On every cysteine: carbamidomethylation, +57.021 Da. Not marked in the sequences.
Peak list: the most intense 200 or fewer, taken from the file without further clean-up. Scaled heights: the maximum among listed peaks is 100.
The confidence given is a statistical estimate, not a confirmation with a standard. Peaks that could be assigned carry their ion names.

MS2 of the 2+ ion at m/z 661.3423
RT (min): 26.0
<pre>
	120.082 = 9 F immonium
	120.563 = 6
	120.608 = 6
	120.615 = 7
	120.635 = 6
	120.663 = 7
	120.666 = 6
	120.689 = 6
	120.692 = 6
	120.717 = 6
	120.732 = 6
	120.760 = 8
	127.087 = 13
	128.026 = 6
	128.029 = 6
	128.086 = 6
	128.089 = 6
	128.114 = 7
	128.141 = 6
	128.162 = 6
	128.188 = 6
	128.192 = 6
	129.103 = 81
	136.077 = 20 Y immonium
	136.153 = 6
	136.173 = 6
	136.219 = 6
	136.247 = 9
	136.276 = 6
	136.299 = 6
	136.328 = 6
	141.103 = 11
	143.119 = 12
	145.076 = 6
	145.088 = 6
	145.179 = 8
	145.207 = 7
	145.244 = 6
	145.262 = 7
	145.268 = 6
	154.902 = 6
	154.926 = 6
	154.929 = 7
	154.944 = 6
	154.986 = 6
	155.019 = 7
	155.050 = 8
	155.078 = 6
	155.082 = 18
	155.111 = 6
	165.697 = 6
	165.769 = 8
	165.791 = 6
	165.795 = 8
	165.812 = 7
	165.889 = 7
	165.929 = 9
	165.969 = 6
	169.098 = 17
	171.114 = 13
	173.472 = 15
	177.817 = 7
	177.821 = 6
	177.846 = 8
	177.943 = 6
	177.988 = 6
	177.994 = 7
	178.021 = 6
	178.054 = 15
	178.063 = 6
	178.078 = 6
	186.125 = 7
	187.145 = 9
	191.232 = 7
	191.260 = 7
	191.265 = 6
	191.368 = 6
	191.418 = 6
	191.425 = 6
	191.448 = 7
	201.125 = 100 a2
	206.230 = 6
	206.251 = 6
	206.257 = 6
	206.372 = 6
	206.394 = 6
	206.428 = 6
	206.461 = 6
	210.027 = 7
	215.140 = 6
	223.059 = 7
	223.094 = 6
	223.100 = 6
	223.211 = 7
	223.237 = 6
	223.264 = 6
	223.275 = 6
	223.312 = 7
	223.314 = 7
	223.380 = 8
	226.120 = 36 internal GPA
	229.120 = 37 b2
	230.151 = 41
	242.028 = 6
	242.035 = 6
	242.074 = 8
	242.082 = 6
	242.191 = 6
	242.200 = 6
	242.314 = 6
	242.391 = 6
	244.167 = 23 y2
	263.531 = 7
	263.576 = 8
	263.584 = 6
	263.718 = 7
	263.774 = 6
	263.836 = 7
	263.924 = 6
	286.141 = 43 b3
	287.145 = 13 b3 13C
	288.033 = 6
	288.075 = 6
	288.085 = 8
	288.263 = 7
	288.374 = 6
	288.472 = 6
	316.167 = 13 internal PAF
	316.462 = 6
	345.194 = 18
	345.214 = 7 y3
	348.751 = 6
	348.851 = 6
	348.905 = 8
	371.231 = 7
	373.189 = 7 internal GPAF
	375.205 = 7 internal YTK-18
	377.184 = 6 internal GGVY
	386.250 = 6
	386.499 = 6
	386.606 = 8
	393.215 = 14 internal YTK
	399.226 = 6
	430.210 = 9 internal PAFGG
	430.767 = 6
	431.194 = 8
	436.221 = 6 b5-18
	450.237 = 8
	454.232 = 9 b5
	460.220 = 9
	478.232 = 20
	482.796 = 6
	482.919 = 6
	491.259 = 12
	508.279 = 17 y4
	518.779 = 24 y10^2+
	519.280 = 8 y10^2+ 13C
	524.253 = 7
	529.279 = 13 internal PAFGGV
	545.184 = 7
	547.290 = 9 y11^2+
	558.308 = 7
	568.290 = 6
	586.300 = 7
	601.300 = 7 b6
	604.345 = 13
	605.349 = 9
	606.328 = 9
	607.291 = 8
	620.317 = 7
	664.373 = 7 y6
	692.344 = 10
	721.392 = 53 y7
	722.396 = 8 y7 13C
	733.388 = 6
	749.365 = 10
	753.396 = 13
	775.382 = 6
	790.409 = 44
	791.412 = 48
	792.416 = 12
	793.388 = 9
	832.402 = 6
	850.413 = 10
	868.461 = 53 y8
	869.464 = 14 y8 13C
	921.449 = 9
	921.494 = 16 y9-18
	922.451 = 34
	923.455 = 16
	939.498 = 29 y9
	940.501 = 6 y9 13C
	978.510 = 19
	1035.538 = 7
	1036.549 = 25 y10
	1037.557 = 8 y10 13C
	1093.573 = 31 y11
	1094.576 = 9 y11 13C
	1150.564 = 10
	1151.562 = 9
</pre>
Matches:
1. DLGPAFGGVYTKP (99%)
Chemical formula: C62H92N14O18
Calculated mass: 1320.6714 Da
Explained intensity: 32%
Protein match: Exported protein (KsCSTR_36010, A0A6G7GTP1)
Position in protein: 118-130
Specificity: one end was not made by the enzyme

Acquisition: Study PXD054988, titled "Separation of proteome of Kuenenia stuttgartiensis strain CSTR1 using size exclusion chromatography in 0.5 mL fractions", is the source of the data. Sample source (organism): Candidatus Kuenenia stuttgartensis. Cell extract of the anammox bacterium Kuenenia stuttgartiensis strain CSTR1 was separated by size exclusion chromatography into 0.5 mL fractions. Each fraction and the crude extract were analysed by shotgun proteomics to map protein elution profiles. Experimental condition: run type: fraction series; strain: CSTR1; material: cell extract; extract: size exclusion fraction F3 (0.5 mL); fraction: F3. Cleaved with trypsin. Fragmentation: HCD; instrument: Orbitrap Fusion.